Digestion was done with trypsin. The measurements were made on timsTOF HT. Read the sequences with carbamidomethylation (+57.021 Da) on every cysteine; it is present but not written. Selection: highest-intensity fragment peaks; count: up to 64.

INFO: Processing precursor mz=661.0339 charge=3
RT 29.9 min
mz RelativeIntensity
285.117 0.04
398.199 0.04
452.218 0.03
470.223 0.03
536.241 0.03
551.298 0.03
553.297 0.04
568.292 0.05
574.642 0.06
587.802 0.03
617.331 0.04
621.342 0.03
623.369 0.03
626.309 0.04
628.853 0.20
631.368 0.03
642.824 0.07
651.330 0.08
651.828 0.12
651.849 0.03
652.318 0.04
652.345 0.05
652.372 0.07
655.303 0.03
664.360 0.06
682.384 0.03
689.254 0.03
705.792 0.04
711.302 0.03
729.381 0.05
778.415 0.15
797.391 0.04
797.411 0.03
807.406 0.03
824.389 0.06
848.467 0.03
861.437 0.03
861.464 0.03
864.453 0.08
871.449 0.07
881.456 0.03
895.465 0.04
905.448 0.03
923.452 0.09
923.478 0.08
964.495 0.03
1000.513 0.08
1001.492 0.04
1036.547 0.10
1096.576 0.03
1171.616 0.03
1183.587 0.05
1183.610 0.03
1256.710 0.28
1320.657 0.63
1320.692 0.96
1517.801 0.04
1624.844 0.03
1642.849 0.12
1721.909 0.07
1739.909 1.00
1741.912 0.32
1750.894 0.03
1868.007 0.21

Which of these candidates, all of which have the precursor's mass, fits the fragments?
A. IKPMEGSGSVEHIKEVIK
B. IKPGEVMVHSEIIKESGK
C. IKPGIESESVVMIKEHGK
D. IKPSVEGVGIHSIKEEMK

Select D (IKPSVEGVGIHSIKEEMK).

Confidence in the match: 0.99
Marked peaks:
mz,ion
1739.91,y16
1868.01,y17
778.42,y14(2+)
1642.85,y15
864.45,y7
1721.91,y16-18
664.36,y12(2+)
1624.84,y15-18
1096.58,y9-18
470.22,internal PSVEG
536.24,y4
1171.62,y10